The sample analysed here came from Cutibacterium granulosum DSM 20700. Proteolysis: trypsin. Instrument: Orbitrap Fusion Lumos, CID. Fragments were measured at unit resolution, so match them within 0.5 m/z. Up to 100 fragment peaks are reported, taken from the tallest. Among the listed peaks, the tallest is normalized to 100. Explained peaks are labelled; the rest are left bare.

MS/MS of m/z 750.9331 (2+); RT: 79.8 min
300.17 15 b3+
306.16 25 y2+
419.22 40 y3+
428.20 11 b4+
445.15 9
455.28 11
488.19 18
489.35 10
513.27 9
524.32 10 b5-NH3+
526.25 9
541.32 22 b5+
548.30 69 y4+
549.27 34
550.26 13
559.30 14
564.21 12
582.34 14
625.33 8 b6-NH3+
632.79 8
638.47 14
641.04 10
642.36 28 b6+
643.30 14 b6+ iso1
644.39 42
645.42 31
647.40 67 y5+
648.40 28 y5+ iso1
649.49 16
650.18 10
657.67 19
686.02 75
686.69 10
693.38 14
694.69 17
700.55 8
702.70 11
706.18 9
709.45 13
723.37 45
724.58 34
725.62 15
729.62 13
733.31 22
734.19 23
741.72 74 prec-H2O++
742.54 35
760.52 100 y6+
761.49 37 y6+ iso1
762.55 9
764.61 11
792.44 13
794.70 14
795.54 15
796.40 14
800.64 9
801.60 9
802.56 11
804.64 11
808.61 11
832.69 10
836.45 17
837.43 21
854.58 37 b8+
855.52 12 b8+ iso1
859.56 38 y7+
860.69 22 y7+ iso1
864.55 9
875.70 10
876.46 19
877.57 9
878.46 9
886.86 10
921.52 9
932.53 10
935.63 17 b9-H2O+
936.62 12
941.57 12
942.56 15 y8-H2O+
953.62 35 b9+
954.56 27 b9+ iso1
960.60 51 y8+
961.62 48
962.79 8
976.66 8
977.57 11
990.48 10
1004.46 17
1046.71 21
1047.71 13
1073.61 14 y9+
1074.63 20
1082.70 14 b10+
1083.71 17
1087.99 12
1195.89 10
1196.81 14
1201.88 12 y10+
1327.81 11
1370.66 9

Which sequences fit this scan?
{"GELQLTVLVELMR": 0.90}

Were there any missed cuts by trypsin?
No.